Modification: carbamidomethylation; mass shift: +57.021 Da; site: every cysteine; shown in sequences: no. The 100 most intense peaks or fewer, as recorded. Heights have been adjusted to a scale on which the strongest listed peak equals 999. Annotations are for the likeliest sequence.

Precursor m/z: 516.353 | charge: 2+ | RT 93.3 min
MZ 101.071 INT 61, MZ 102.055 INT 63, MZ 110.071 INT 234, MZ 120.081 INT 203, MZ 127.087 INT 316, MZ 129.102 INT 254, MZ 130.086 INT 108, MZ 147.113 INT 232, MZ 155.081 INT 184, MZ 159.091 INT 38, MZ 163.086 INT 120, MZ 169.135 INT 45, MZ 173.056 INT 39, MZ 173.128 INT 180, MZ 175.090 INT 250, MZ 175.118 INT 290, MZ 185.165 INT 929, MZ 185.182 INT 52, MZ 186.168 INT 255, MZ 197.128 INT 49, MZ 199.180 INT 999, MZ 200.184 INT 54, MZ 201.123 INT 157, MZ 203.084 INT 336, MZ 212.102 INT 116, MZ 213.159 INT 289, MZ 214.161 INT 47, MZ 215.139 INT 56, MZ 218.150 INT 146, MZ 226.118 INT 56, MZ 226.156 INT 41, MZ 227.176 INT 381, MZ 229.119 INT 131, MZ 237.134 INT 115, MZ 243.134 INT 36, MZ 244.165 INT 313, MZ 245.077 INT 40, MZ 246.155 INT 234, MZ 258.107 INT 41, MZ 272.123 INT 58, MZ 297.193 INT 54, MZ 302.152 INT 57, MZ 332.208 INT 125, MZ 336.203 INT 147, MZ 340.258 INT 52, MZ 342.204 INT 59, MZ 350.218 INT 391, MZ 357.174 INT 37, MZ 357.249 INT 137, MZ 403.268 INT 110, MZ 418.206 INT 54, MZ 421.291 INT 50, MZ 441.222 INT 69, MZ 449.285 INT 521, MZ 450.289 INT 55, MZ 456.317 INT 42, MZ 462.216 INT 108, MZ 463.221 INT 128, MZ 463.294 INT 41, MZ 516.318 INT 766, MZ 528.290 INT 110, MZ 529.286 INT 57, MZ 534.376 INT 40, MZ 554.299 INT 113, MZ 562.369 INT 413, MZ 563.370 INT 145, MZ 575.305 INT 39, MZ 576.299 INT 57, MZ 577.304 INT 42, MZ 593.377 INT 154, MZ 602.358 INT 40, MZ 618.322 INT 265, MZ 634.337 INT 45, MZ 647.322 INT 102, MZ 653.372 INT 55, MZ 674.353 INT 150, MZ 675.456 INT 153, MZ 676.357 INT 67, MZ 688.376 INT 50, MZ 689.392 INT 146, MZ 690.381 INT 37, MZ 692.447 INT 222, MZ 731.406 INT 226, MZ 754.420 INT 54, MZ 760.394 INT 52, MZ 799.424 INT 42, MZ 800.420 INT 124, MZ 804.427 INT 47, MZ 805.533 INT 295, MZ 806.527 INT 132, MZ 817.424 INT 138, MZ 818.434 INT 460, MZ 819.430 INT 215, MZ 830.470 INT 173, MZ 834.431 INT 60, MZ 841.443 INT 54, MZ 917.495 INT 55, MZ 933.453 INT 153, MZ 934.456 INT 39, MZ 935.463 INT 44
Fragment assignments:
* 110.071 = immonium H
* 129.102 = y1-H2O
* 130.086 = y1-NH3
* 147.113 = y1
* 199.180 = a2
* 200.184 = a2 iso1
* 226.156 = y2-H2O
* 227.176 = b2
* 244.165 = y2
* 297.193 = y5²⁺
* 336.203 = int VHV
* 340.258 = b3
* 350.218 = int LVH
* 357.249 = y3
* 403.268 = y7²⁺
* 449.285 = int LVHV
* 450.289 = int LVHV iso1
* 456.317 = y4
* 593.377 = y5
* 675.456 = b6
* 692.447 = y6
* 805.533 = y7
Ranked matches:
#1 IILVHVLPK (99%)
Chemical formula: C51H90N12O10
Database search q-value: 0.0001
Precursor neutral mass: 1030.691 Da
Likely also present: AMVLSLGDAR [z=2] - y1 175.118, b2 203.084, y2 246.155, b3 302.152, y4 418.206, y6 618.322, y7 731.406, y8 830.470

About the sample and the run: Digestion was done with trypsin. MS used: Q Exactive.